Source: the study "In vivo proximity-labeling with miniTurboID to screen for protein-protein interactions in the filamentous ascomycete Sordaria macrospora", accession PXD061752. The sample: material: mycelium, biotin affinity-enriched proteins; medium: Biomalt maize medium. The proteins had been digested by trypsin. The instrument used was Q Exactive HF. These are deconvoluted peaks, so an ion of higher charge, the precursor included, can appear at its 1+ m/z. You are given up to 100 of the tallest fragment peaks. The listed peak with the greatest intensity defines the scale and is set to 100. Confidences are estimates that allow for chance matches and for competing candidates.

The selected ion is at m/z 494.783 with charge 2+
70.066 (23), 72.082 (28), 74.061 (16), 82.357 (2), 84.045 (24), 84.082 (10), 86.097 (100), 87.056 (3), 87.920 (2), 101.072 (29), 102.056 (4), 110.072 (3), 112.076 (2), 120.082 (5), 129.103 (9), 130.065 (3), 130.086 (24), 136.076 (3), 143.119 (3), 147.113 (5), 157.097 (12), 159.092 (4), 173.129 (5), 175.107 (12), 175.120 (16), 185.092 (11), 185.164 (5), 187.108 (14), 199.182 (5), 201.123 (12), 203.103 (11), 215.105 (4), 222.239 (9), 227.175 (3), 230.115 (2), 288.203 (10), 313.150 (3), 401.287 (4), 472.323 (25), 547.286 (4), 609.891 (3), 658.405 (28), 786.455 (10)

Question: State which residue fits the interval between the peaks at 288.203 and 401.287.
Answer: Here the gap is 113.084, a match for leucine or isoleucine (L/I) with its residue mass of 113.084.

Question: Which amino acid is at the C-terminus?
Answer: The residue is arginine (R).

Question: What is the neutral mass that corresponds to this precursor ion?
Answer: The m/z less the proton mass (1.00728), all multiplied by 2, is 987.551 Da.

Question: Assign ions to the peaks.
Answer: y1 +R (175.12) | y2 +I (288.20) | y3 +L (401.29) | y4 +A (472.32) | y5 +W (658.41) | y6 +Q (786.46) | b2 +TT (203.10) | b2-H2O (185.09) | b3-H2O (313.15) | a1 (74.06) | a2 (175.11) | internal LI-CO (199.18) | internal LI (227.18) | internal TQ (230.12) | imm Q-NH3 (84.05) | imm L/I (86.10) | imm Q (101.07) | imm W (159.09)

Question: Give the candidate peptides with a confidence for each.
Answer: TTQWALIR
Conf.: very strong